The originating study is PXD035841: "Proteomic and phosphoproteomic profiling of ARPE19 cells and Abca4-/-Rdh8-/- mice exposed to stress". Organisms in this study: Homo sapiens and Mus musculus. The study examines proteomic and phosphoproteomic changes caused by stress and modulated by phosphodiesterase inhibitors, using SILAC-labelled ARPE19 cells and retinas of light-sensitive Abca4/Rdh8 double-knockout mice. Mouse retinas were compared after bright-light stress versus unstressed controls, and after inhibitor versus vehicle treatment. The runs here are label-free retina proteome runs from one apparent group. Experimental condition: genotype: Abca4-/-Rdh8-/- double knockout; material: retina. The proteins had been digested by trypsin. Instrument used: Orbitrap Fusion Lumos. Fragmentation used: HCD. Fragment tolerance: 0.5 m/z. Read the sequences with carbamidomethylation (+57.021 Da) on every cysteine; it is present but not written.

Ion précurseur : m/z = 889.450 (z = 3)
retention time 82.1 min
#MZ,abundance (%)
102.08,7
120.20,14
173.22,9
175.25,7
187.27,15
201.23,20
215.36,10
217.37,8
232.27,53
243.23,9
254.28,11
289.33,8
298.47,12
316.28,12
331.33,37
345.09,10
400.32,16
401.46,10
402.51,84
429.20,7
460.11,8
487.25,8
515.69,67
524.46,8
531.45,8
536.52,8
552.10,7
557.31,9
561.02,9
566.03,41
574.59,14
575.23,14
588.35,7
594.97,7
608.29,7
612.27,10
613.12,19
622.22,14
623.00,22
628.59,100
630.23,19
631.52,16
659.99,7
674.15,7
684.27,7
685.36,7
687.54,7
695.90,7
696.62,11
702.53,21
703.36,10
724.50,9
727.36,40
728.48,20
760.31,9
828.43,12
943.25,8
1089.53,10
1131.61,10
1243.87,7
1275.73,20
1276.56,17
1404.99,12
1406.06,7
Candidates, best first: {"VTAQSTNSEETIEGEFNTVLLAVGR at M+1": 0.80, "VTAQSTN[Deamidated]SEETIEGEFNTVLLAVGR": 0.05}
Protein match: Thioredoxin reductase 1, cytoplasmic (Txnrd1, Q9JMH6)
Residues: 383-407
Species: Mus musculus
Peak labels (top candidate):
175.25 y1+ +R
232.27 y2+ +G
331.33 y3+ +V
402.51 y4+ +A
515.69 y5+ +L
628.59 y6+ +L
727.36 y7+ +V
828.43 y8+ +T
1275.73 y12+
1404.99 y13+ +E
201.23 b2+ +VT
400.32 b4+ +AQ
487.25 b5+ +S
588.35 b6+ +T
702.53 b7+ +N
524.46 b10++ +SEE
631.52 b12++ +TI
695.90 b13++ +E
724.50 b14++ +G
254.28 b3-H2O+
1131.61 b11-NH3+
173.22 a2+
120.20 imm(F)
703.36 b7+ M+1
728.48 y7+ M+1
1276.56 y12+ M+1
1406.06 y13+ M+1